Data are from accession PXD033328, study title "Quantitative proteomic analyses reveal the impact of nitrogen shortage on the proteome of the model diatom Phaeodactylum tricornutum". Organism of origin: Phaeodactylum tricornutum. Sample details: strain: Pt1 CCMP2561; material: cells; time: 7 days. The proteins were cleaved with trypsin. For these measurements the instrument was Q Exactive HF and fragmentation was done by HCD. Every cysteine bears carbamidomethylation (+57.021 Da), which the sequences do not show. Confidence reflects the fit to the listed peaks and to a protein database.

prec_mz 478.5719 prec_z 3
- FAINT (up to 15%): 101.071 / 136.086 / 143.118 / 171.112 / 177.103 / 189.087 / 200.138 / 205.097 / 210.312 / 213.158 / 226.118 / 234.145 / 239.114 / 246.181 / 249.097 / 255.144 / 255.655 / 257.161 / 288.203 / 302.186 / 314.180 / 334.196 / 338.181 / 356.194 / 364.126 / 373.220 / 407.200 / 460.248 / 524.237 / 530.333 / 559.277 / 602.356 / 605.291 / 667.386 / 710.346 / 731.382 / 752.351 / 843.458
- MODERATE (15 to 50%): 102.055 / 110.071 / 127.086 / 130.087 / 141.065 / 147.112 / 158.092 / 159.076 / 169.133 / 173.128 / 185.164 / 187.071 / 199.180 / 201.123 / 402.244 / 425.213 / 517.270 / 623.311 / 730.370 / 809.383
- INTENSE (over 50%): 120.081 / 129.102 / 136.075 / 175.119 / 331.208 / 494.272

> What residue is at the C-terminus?
R, arginine.

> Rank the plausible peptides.
VTHSIADSEYGVR
Estimated confidence: 99%

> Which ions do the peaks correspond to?
102.055 Imm-E
110.071 Imm-H
136.075 Imm-Y
158.092 y1-NH3
173.128 a2
175.119 y1
201.123 b2
257.161 y2-NH3
314.180 y3-NH3
331.208 y3
338.181 b3
407.200 b4-H2O
425.213 b4
494.272 y4
623.311 y5
710.346 y6

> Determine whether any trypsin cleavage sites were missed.
None.